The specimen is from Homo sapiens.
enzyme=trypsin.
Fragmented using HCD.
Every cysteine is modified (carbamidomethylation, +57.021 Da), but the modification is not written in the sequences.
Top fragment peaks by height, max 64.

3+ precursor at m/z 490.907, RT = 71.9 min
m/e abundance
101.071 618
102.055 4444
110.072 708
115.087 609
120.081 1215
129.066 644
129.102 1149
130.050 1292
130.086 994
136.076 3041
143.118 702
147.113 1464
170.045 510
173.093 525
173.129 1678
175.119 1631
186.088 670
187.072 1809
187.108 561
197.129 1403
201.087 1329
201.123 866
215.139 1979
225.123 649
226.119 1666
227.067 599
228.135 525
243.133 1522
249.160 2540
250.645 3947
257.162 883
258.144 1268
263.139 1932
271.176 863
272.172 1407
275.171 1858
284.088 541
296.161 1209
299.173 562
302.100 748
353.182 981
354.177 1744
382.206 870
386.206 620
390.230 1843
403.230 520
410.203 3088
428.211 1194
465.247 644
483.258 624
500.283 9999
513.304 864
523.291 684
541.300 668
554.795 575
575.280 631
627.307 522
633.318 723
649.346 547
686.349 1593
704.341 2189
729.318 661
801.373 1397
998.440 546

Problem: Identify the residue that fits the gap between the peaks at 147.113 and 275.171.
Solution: Observed 128.058, residue mass 128.059, matched to glutamine (Q).

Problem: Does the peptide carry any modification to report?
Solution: No, none.

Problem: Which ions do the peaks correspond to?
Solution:
- y1, 147.113
- y2, 275.171
- y3, 403.230
- y4, 500.283
- y4²⁺, 250.645
- y6, 686.349
- y7, 801.373
- b2, 243.133
- b5, 428.211
- b6, 541.300
- y1-H2O, 129.102
- y1-NH3, 130.086
- y2-H2O, 257.162
- y2-NH3, 258.144
- y3-NH3, 386.206
- y4-NH3, 483.258
- b2-H2O, 225.123
- b3-H2O, 296.161
- b4-H2O, 353.182
- b5-H2O, 410.203
- b6-H2O, 523.291
- a1, 102.055
- a2, 215.139
- a6, 513.304
- internal-AG, 129.066
- internal-AGG, 186.088
- internal-GE, 187.072
- internal-PQ, 226.119
- internal-GGL, 228.135
- internal-EDG-H2O, 284.088
- internal-LAGG, 299.173
- internal-EDG, 302.100
- internal-PQQ, 354.177
- Imm-Q, 101.071

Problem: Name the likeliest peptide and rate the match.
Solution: ELAGGLEDGEPQQK
Conf.: 0.99

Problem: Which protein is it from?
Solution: Zinc phosphodiesterase ELAC protein 2 (ELAC2, Q9BQ52), residues 798 to 811.

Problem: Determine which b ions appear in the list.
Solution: b2, b5 and b6.

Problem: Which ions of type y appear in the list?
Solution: y1, y2, y3, y4, y6 and y7.

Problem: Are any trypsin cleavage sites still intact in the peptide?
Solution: No site was missed.